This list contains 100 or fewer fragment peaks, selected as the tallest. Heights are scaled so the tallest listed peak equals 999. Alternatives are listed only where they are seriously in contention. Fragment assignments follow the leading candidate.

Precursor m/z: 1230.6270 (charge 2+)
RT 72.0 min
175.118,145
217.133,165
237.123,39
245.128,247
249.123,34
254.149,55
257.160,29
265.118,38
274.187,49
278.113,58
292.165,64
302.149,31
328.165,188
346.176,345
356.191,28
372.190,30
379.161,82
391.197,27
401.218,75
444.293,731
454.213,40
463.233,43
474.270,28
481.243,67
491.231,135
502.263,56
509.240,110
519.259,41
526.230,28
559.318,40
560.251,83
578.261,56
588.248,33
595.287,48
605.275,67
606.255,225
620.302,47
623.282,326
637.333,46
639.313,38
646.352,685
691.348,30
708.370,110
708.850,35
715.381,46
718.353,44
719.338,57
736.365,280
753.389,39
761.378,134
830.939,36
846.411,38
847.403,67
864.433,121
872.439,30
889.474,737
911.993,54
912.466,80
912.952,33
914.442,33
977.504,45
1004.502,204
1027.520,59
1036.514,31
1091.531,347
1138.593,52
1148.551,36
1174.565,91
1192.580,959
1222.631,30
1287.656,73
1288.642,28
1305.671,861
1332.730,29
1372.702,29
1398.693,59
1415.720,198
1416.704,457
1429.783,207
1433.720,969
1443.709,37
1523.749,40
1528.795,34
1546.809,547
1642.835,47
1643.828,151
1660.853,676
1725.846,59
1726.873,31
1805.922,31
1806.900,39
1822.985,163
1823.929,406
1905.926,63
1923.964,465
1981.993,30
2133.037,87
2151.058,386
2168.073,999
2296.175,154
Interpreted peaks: 1433.720 y13; 1192.580 y11; 1305.671 y12; 889.474 y8; 444.293 y4; 646.352 y6; 1660.853 y15; 1546.809 y14; 1416.704 y13-NH3; 1823.929 y16; 2151.058 y19-H2O; 1091.531 y10; 346.176 internal-PFT; 623.282 internal-PFTYN; 736.365 internal-PFTYNI; 245.128 internal-PF; 1004.502 y9; 1415.720 y13-H2O; 328.165 internal-PFT-H2O; 217.133 internal-PF-CO; 1643.828 y15-NH3; 175.118 y1; 761.378 y7; 509.240 internal-PFTY; 1174.565 y11-H2O; 379.161 internal-TYN; 912.466 y16++; 1287.656 y12-H2O; 292.165 b2; 1027.520 b8; 278.113 internal-YN; 274.187 y2; 620.302 b5-NH3; 1642.835 y15-H2O; 637.333 b5; 519.259 b4-NH3; 559.318 y5; 1806.900 y16-NH3; 237.123 internal-TY-CO; 265.118 internal-TY; 708.850 y13-NH3++; 1528.795 y14-H2O; 249.123 internal-FT; 914.442 b7; 1036.514 y18++; 372.190 b3-NH3; 872.439 y8-NH3; 257.160 y2-NH3; 1288.642 y12-NH3; 356.191 internal-NIQ; 526.230 internal-FTYN; 474.270 internal-KPFT; 391.197 internal-YNI
ID: YKPFTYNIQLTSDKDSDAVVR, probability 99%
Chemical formula: C110H170N28O36 | Theoretical neutral mass: 2459.2333 Da | Error: +2.5 ppm | Share of listed intensity explained: 73% | From protein: Hemocyanin C-terminal domain-containing protein (g.40487, A0A1B6GPL6) | Termini: one end was not made by the enzyme | Order not shown by the fragments: Y1-K2, F4-T5, A18-V19

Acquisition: Sample conditions: organism: Cuerna striata; material: spermatostyles (pooled from several males); extract: SDS-PAGE gel slice, in-gel tryptic digest; fraction: gel slice 2. Digested with trypsin. The instrument in this experiment was Orbitrap Fusion Lumos.